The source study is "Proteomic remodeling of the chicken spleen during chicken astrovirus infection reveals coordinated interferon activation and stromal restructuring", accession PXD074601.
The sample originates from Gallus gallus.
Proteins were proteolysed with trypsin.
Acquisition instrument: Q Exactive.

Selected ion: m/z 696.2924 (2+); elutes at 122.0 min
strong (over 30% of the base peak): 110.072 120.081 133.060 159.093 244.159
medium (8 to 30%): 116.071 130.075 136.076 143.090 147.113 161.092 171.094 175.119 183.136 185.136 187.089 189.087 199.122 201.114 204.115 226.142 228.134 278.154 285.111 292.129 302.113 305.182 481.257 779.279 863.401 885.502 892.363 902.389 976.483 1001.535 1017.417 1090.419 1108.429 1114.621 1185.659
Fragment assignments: 147.113 is y1, 278.154 is y2, 902.389 is y7, 1017.417 is y8, 189.087 is b2, 161.092 is a2, 136.076 is immonium Y, 159.093 is immonium W
Call: STWDC[Methylthio]AYQIMK
Assignment confidence: secure
Mods: methylthio (MMTS) blocking on C5 | Precursor mass error: -1.2 ppm | Share of listed intensity explained: 28% | Source protein: Citrate transport protein (SLC25A1, A0A8V0ZCP8) | Protein positions: 257-267 | Measured neutral mass: 1390.570 Da